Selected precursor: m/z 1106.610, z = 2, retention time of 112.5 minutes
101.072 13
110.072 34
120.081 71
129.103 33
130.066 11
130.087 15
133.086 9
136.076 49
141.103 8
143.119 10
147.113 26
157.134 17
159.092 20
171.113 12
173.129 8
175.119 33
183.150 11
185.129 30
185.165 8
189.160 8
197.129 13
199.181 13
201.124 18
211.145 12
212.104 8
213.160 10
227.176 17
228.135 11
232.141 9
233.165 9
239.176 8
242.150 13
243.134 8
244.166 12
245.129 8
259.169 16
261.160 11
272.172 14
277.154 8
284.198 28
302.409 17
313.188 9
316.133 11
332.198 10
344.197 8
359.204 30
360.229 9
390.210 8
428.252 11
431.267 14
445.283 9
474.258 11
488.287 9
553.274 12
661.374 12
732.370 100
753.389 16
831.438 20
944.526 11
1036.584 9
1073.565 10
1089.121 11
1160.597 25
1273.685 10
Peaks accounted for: 175.119 y1 +R; 272.172 y2 +P; 359.204 y3 +S; 732.370 y6 +PFE; 831.438 y7 +V; 944.526 y8 +L; 1073.565 y9 +E; 1160.597 y10 +S; 1273.685 y11 +L; 185.129 b2 +AL; 284.198 b3 +V; 431.267 b4 +F; 157.134 a2; 344.197 int. VPF; 360.229 int. LVF; 120.081 Imm-F
Top candidate: ALVFLFTFLSELVPFESPR, 0.99
Formula: C109H162N22O27
Matched intensity: 40%
Organism: Homo sapiens
Precursor neutral mass: 2211.205 Da
Order not shown by the fragments: A1-L2, L5-F8, P14-E16

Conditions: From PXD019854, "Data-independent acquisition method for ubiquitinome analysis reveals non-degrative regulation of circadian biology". The sample analysed here came from Homo sapiens. The study develops a data-independent acquisition workflow for antibody-enriched diGly (ubiquitin remnant) peptides and applies it to TNF signaling and the circadian ubiquitinome in human cell lines. Enzyme used for proteolysis: trypsin. Precursors were fragmented using HCD; instrument: Q Exactive.